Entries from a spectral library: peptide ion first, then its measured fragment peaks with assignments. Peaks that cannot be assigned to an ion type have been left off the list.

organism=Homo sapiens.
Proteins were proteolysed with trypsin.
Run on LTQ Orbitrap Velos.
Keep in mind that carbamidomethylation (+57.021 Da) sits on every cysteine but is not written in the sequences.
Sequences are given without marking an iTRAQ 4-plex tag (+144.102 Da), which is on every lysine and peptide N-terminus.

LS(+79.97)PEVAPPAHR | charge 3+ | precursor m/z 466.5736
102.055 = 3 imm E
110.071 = 7 imm H
141.102 = 6 int(AP-CO)
145.108 = 5 whole tag
158.093 = 3 y(1)-NH3
169.097 = 4 int(AP)
175.119 = 37 y(1)
209.104 = 3 int(AH)
240.638 = 19 y(4)^2
241.144 = 3 y(4)^2 M+1
258.194 = 3 b(1)
289.164 = 11 y(5)^2
327.216 = 4 b(2)-H3PO4
383.216 = 4 y(3)
403.210 = 4 int(PPAH)
424.268 = 7 b(3)-H3PO4
425.192 = 9 b(2)
463.242 = 7 y(4)-NH3
480.269 = 88 y(4)
553.311 = 27 b(4)-H3PO4
560.296 = 8 y(5)-NH3
577.322 = 100 y(5)
623.294 = 12 a(4)
648.359 = 17 y(6)
651.289 = 69 b(4)
722.361 = 18 a(5)
732.346 = 2 b(5)-H2O
747.429 = 4 y(7)
750.357 = 34 b(5)
821.391 = 9 b(6)
Confidence in the match: 0.99